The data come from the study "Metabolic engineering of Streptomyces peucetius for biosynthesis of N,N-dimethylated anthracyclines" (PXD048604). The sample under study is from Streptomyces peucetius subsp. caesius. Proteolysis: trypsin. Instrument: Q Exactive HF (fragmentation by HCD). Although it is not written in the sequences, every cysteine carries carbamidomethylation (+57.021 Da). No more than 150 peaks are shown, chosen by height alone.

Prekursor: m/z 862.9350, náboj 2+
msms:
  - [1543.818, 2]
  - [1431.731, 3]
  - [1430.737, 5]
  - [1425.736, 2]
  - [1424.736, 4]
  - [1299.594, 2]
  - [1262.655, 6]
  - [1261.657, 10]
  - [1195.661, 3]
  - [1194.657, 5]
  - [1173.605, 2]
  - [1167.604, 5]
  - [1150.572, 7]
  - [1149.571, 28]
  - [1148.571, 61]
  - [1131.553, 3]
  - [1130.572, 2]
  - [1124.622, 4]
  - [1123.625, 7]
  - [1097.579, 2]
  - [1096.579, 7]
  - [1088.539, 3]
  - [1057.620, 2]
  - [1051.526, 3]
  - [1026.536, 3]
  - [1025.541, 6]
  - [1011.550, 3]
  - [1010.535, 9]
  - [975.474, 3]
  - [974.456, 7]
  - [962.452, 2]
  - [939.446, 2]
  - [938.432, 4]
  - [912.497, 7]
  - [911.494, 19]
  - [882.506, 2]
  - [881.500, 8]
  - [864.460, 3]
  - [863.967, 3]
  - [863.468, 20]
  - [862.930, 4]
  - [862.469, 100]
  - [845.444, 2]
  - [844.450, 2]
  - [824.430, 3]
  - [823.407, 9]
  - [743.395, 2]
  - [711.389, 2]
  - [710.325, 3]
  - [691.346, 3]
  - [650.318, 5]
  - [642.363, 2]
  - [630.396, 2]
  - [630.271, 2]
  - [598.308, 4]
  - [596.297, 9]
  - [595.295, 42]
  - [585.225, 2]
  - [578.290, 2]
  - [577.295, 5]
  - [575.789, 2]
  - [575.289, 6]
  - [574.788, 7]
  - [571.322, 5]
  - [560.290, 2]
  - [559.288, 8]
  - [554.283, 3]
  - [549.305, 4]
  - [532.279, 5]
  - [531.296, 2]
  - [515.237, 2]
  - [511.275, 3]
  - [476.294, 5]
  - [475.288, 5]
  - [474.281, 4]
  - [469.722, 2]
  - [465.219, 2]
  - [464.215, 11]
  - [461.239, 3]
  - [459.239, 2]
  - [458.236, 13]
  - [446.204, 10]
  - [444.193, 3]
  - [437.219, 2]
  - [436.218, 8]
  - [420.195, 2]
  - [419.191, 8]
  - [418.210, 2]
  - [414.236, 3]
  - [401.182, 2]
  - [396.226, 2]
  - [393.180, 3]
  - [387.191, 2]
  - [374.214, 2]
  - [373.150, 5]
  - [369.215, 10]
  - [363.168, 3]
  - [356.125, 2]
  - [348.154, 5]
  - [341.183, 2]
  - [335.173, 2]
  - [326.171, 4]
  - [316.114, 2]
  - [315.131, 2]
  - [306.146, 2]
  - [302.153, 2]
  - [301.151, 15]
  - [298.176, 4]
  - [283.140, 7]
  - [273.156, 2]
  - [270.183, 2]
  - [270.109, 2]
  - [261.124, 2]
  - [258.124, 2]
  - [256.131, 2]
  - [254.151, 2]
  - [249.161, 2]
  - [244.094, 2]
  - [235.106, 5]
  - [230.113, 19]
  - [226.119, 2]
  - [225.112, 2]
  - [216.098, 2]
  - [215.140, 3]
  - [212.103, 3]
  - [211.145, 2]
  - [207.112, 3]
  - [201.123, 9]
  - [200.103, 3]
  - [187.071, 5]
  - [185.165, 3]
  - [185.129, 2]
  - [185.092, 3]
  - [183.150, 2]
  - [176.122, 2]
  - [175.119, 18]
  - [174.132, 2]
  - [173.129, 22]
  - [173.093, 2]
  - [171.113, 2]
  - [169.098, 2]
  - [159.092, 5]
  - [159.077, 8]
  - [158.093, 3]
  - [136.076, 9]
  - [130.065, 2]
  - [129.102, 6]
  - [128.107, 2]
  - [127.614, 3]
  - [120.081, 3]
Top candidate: TGAAYLPLDLDHPADR - very high
Modified residues: none
Chemical formula: C76H117N21O25
Monoisotopic mass: 1723.8529 Da
Precursor error: +1.4 ppm
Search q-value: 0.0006
From protein: Amino acid adenylation domain-containing protein (OGH68_30815, A0ABY6IFC3)
Position in protein: 2702-2717
Labelled peaks:
imm. Y	136.076
y_1-NH3	158.093
b_2	159.077
internal PA	169.098
y_1	175.119
y_1 13C	176.122
internal LP-CO	183.150
internal AD	187.071
internal GAA	200.103
internal AY-CO	207.112
internal LP	211.145
b_3-H2O	212.103
b_3	230.113
internal AY	235.106
a_4	273.156
b_4-H2O	283.140
b_4	301.151
b_4 13C	302.153
internal AAY	306.146
internal PLD	326.171
internal GAAY	363.168
a_5	436.218
a_5 13C	437.219
b_5-H2O	446.204
y_4	458.236
y_4 13C	459.239
b_5	464.215
b_5 13C	465.219
y_8^2	469.722
a_6	549.305
internal PLDLD	554.283
b_6-H2O	559.288
b_6-H2O 13C	560.290
y_10^2	574.788
y_10^2 13C	575.289
y_10^2 13C2	575.789
b_6	577.295
y_5	595.295
y_5 13C	596.297
internal PLDLDH	691.346
y_6	710.325
y_7	823.407
p^2	862.930
y_8	938.432
y_9	1051.526
b_11	1130.572
y_10-NH3	1131.553
y_10	1148.571
y_10 13C	1149.571
y_10 13C2	1150.572
y_11	1261.657
y_11 13C	1262.655
Probably mixed in: WADWAANPATAPEAVR, charge 2, m/z 863.42; its peaks: b_2 258.124, b_3 373.150, y_5 571.322, b_5 630.271, y_9 911.494, y_10 1025.541, y_11 1096.579